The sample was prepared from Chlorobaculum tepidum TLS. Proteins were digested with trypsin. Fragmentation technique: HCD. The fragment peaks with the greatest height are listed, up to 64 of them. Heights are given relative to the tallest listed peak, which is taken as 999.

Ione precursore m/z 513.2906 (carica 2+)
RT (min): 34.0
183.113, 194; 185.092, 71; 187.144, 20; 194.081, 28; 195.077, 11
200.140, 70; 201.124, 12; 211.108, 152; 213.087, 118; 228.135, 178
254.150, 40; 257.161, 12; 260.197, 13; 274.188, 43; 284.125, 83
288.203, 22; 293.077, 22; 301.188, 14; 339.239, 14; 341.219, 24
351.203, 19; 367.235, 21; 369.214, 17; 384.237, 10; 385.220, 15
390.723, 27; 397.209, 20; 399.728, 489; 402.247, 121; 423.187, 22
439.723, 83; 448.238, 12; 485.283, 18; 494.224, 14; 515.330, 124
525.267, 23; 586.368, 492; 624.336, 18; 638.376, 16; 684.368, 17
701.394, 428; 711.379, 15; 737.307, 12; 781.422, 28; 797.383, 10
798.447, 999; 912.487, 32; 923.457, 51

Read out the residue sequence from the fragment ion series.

Neutral mass 1024.567 Da (precursor m/z 513.2906, 2+).

y ladder from the C-terminus, baseline water + proton = 19.018:
y2 274.188: +255.170 = a gap that may be R + V (this step gives no order)
y3 402.247: +128.059 = Q
y4 515.330: +113.083 = L/I
y5 586.368: +71.038 = A
y6 701.394: +115.026 = D
y7 798.447: +97.053 = P
y8 912.487: +114.040 = N
From the last y ion to the intact peptide (MH+): 113.09 = L/I

Here is the b series, read from the N-terminus and starting from a proton (1.007):
b2 228.135: +227.128 = a gap that may be A + R, or L/I + N, or Q + V (this step gives no order)
b ion 624.336: +396.201 = unidentified residues
From the final b ion to the whole peptide (MH+ minus water): 383.23 = unidentified residues

These steps get as far as LNPDALQ<gap 255.170>, leaving the gaps open. Each L may be isoleucine.

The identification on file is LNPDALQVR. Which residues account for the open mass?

Gap 255.170 -> VR (255.170)
Its calculated mass is 1024.567 Da, and the precursor gives 1024.567.

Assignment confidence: almost certain
Peak labels: 185.09 = int(PD-CO), 200.14 = a(2), 211.11 = b(2)-NH3, 213.09 = int(PD), 228.14 = b(2), 257.16 = y(2)-NH3, 274.19 = y(2), 284.13 = int(PDA), 341.22 = int(LQV), 351.20 = y(6)++, 384.24 = y(3)-H2O, 385.22 = y(3)-NH3, 390.72 = y(7)-H2O++, 397.21 = int(PDAL), 399.73 = y(7)++, 402.25 = y(3), 423.19 = b(4)-NH3, 448.24 = y(8)-NH3++, 494.22 = b(5)-NH3, 515.33 = y(4), 525.27 = int(PDALQ), 586.37 = y(5), 624.34 = b(6), 684.37 = y(6)-NH3, 701.39 = y(6), 781.42 = y(7)-NH3, 798.45 = y(7), 912.49 = y(8)